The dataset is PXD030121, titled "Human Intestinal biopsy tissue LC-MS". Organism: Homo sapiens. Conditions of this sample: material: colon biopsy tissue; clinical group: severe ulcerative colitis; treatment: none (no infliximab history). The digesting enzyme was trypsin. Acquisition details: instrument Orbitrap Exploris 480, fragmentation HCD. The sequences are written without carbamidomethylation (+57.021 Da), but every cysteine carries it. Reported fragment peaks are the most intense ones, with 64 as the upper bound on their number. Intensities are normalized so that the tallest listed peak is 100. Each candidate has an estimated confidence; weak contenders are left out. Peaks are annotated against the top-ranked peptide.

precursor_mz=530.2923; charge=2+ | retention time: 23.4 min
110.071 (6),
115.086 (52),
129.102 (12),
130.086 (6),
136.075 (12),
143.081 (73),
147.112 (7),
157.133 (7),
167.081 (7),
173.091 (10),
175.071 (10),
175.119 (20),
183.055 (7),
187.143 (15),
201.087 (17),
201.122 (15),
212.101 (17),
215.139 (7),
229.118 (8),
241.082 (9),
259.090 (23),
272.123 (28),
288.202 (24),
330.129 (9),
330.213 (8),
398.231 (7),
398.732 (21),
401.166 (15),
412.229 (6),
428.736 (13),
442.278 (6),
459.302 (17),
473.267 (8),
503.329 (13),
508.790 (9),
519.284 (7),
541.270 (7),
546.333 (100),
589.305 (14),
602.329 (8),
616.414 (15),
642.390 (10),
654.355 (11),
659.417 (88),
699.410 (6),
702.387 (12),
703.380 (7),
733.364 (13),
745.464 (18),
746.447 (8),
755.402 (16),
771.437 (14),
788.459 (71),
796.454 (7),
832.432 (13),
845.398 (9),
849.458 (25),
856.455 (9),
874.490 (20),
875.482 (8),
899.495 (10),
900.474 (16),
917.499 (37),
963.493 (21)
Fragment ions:
y1 +R: 175.119
y2 +L: 288.202
y3 +K[+43.0058]: 459.302
y4 +S: 546.333
y5 +L: 659.417
y5 2+: 330.213
y6 +E: 788.459
y7 +E: 917.499
b2 +AA: 143.081
b3 +E: 272.123
b4 +E: 401.166
y3-NH3: 442.278
y5-NH3: 642.390
y6-NH3: 771.437
y7-H2O: 899.495
y7-NH3: 900.474
a2: 115.086
int. AE-CO: 173.091
int. AE: 201.087
int. LS: 201.122
int. EE-H2O: 241.082
int. EE: 259.090
int. AEE: 330.129
Plausible peptides:
#1 AAEELSK[+43.0058]LR | 90%
Formula: C44H78N14O16; Precursor mass error: -1.9 ppm; Bond coverage: 7 of 8; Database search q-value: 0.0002; Protein: Programmed cell death 6-interacting protein (PDCD6IP, Q8WUM4); Location: 42-50; Measured neutral mass: 1058.570 Da